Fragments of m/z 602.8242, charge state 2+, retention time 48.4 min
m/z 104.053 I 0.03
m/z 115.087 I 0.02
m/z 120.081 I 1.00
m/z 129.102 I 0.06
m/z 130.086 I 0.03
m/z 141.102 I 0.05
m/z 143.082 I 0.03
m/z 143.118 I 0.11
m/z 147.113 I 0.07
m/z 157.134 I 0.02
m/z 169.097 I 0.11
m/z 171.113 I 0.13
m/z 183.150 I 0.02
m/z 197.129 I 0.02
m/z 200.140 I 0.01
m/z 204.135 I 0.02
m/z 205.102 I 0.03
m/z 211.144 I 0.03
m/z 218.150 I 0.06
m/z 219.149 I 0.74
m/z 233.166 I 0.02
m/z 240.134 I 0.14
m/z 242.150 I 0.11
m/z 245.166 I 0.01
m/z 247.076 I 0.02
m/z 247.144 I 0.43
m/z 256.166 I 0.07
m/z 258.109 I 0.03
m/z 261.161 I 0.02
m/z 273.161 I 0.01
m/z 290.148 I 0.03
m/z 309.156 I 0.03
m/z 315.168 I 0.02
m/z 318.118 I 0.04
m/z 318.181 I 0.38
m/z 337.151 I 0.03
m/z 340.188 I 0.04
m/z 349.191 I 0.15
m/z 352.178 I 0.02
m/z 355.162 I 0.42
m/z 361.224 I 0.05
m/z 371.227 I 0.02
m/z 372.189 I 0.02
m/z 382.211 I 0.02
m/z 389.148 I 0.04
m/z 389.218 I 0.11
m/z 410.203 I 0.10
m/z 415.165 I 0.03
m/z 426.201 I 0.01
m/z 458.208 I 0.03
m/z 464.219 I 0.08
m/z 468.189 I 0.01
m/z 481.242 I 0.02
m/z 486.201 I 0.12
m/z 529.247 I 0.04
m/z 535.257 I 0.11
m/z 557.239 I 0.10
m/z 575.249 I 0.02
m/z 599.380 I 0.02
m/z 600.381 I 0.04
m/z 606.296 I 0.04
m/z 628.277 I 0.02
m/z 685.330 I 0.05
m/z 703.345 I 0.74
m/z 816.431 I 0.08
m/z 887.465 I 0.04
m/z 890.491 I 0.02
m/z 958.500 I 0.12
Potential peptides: {"FVAAIPAADMAK": 0.99}
PTMs: none
Error: +1.4 ppm
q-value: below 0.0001
Precursor neutral mass: 1203.634 Da
Order taken from the database: F1-V2
Ions assigned: y1+ +K (147.113); y2+ +A (218.150); y3+ +M (349.191); y4+ +D (464.219); y5+ +A (535.257); y6+ +A (606.296); y7+ +P (703.345); y7++ (352.178); y8+ +I (816.431); y9+ +A (887.465); y10+ +A (958.500); b2+ +FV (247.144); b3+ +A (318.181); b4+ +A (389.218); y1-H2O+ (129.102); y1-NH3+ (130.086); y2-H2O+ (200.140); y7-H2O+ (685.330); a2+ (219.149); a4+ (361.224); internal AA-CO (115.087); internal PA-CO (141.102); internal AA (143.082); internal VA-CO (143.118); internal PA (169.097); internal VA (171.113); internal IP-CO (183.150); internal IP (211.144); internal PAA (240.134); internal VAA (242.150); internal DM (247.076); internal AAI (256.166); internal AAD (258.109); internal PAAD (355.162); internal AADM (389.148); internal PAADM (486.201); internal PAADMA (557.239); immonium M (104.053); immonium F (120.081)

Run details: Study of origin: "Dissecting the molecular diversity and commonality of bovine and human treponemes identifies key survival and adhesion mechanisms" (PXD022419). Sample conditions: material: cell pellet. Digestion was done with trypsin. Recorded on Q Exactive.